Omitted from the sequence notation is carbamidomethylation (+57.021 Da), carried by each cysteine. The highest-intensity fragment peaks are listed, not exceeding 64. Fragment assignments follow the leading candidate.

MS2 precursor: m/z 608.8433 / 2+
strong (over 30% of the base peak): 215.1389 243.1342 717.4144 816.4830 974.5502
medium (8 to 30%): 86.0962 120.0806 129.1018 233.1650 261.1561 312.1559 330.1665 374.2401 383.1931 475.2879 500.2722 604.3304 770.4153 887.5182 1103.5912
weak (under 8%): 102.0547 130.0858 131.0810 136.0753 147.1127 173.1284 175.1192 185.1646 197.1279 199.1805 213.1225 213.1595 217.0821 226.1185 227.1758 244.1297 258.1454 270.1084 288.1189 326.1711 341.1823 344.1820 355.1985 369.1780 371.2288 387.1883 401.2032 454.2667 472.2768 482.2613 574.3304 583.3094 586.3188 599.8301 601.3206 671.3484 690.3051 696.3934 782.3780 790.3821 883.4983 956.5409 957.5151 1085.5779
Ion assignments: 86.10 (imm L/I), 102.05 (imm E), 129.10 (y1-H2O), 130.09 (y1-NH3), 147.11 (y1), 185.16 (int VL-CO), 213.16 (int VL), 215.14 (a2), 217.08 (int ES), 243.13 (b2), 244.13 (y2-NH3), 258.15 (int SAV), 261.16 (y2), 270.11 (int ESA-H2O), 288.12 (int ESA), 312.16 (b3-H2O), 326.17 (int LET-H2O), 330.17 (b3), 344.18 (int LET), 371.23 (int SAVL), 374.24 (y3), 383.19 (b4-H2O), 387.19 (int ESAV), 401.20 (b4), 472.28 (a5), 475.29 (y4), 482.26 (b5-H2O), 500.27 (b5), 586.32 (y5-H2O), 604.33 (y5), 717.41 (y6), 816.48 (y7), 887.52 (y8), 974.55 (y9), 1085.58 (y10-H2O), 1103.59 (y10)
Best hit: IESAVLETLNK
Match probability: 0.99
Calculated monoisotopic mass: 1215.6711 Da
Explained intensity: 81%
Cleavages seen: 10 of 10
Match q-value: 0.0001
Source protein: 3-isopropylmalate dehydrogenase (KIW84_058357, A0A9D5AM99)
Protein positions: 360-370
Observed mass: 1215.672 Da
Stretches of unproven order: none

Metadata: Material from Lathyrus oleraceus was analysed. Sample details: material: chloroplast membrane fraction; extract: sucrose gradient membrane fraction, in-gel tryptic digest. Protease for the digest: trypsin. Measurements were performed with Orbitrap Eclipse as the instrument.